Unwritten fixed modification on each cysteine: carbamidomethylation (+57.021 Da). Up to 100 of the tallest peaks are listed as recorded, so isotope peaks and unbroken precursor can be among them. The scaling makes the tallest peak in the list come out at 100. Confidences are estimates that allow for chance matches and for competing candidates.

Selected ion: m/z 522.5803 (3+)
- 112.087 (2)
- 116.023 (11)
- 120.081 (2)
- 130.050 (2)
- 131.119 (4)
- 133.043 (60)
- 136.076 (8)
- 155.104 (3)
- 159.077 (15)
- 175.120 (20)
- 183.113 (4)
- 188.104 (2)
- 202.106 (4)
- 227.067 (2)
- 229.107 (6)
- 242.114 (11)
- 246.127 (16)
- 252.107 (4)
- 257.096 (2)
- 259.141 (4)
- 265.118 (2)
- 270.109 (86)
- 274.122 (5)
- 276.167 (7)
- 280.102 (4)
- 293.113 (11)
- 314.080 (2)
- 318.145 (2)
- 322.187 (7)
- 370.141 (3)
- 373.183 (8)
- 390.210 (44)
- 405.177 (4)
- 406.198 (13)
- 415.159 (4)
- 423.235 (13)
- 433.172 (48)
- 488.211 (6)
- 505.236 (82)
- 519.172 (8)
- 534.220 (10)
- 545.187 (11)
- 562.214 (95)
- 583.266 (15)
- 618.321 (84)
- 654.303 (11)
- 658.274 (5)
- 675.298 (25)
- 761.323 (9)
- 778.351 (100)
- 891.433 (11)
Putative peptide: (+26)-DQYELLCLDNTR
Estimated confidence: 0.90
PTMs: an acetaldehyde adduct on the N-terminus | Monoisotopic mass: 1564.7192 Da | Mass error: -0.1 ppm | Explained intensity: 86% | Protein's organism: Homo sapiens | Observed mass: 1564.719 Da
Interpreted peaks: R-NH3 immonium 112.087, C(cam) immonium 133.043, Y immonium 136.076, y_1 175.120, a_2 242.114, internal-LC-CO 246.127, y_2-NH3 259.141, internal-YE-CO 265.118, b_2 270.109, internal-LC 274.122, y_2 276.167, internal-YE 293.113, y_3-NH3 373.183, y_3 390.210, a_3 405.177, internal-YEL 406.198, b_3-H2O 415.159, b_3 433.172, y_4-NH3 488.211, y_4 505.236, a_4 534.220, b_4-NH3 545.187, b_4 562.214, y_5 618.321, b_5-NH3 658.274, b_5 675.298, y_6-NH3 761.323, y_6 778.351, y_7 891.433

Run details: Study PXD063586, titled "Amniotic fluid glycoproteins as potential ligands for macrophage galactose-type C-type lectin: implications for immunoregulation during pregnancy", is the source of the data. The biological material was derived from Homo sapiens. The study tests whether human amniotic fluid glycoproteins bind the macrophage galactose-type C-type lectin (MGL, CLEC10A), a possible immunoregulatory route during pregnancy. Amniotic fluid proteins were isolated by MGL pull-down and by the GalNAc-binding lectins WFL and VVL, and identified by LC-MS/MS. MGL-isolated proteins were also separated by gel into fractions. The sample: material: amniotic fluid. The digestion used trypsin. MS used: Orbitrap Exploris 480.